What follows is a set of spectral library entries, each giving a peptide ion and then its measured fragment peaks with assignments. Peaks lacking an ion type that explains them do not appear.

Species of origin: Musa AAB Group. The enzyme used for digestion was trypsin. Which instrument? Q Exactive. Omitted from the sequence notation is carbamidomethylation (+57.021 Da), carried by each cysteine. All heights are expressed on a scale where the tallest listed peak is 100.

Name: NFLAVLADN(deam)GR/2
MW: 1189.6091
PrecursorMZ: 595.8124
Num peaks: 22
86.097 100 imm(L/I)
88.040 4 imm(D)
120.081 94 imm(F)
143.118 3 internal AV-CO
157.133 9 internal LA-CO
171.114 3 internal AV
175.119 14 y1
185.128 15 internal LA
232.140 46 y2
234.123 56 a2
261.160 11 internal FL
262.120 34 b2
358.174 4 b3-NH3
375.202 29 b3
429.212 3 b4-NH3
446.239 10 b4
533.229 13 y5
545.301 4 b5
646.314 30 y6
745.384 16 y7
816.418 28 y8
929.497 17 y9
Conf.: very strong

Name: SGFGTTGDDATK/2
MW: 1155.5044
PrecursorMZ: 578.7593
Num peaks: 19
117.066 3 a2
120.081 100 imm(F)
130.086 8 y1-NH3
145.061 8 b2
177.102 4 internal GF-CO
205.097 8 internal GF
248.161 3 y2
292.128 4 b3
319.199 3 y3
434.221 3 y4
497.726 4 y10-H2O++
526.735 3 y11-NH3++
569.753 8 precursor-H2O++
606.267 12 y6
707.318 19 y7
808.362 5 y8
847.373 7 y9-H2O
848.363 4 y9-NH3
865.386 27 y9
Conf.: very strong